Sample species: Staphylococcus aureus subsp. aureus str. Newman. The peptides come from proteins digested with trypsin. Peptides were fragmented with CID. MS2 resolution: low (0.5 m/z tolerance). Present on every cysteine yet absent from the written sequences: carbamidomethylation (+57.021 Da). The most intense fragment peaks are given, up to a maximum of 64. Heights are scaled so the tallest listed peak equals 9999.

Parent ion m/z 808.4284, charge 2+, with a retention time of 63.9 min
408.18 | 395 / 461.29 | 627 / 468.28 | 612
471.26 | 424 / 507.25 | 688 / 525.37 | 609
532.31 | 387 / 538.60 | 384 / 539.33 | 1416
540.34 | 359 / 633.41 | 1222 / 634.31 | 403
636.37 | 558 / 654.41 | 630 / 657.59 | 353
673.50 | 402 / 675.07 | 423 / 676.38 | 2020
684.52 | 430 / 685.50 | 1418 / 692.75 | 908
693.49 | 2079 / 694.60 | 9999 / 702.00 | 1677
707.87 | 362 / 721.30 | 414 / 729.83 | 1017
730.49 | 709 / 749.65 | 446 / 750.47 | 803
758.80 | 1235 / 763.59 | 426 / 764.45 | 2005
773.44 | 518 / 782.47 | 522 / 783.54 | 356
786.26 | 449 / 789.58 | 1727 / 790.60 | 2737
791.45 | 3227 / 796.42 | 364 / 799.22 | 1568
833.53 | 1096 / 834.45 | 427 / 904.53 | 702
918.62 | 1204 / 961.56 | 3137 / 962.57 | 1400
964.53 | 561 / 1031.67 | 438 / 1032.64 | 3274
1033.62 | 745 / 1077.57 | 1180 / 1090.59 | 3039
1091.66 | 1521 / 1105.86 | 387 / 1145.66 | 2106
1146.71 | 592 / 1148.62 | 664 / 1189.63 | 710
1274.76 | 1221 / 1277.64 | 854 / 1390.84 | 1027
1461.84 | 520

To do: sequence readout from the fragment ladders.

Precursor (2+) at m/z 808.4284: neutral mass 1614.842 Da.

In the y series, reading runs from the C-terminus and begins at water plus a proton (19.018):
y? 468.28: +449.26 = a gap, left open
y? 539.33: +71.05 = A
y? 676.38: +137.05 = H
y? 789.58: +113.20 = L/I
y? 918.62: +129.04 = E
y? 1032.64: +114.02 = N
y? 1145.66: +113.02 = L/I
y? 1274.76: +129.10 = E
Remainder from the last y ion to MH+: 341.09 = a gap, left open

From the N-terminus, the b series, with one proton (1.007) as its origin:
b? 471.26: +470.25 = a gap, left open
b? 1077.57: +606.31 = a gap, left open
b? 1148.62: +71.05 = A
b? 1277.64: +129.02 = E
b? 1390.84: +113.20 = L/I
b? 1461.84: +71.00 = A
Subtract the last b ion from the whole peptide (MH+, less water): 136.00 = a gap, left open

The steps fix (341.09 Da)ELNELHAELA(136.00 Da), where a mass stands for residues that they leave open. I and L are not distinguished.

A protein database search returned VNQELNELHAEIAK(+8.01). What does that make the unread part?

VNQ weighs 341.170, for the gap of 341.09.
K(+8.01) weighs 136.109, for the gap of 136.00.
The peptide's calculated mass is 1614.846 Da.

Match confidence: 0.99
Peak assignments: 468.28 -> y_4; 539.33 -> y_5; 676.38 -> y_6; 789.58 -> y_7; 918.62 -> y_8; 1032.64 -> y_9; 1145.66 -> y_10; 1274.76 -> y_11; 702.00 -> y_12++; 471.26 -> b_4; 1077.57 -> b_9; 1148.62 -> b_10; 1277.64 -> b_11; 1390.84 -> b_12; 1461.84 -> b_13; 540.34 -> y_5 M+1; 1033.62 -> y_9 M+1; 1146.71 -> y_10 M+1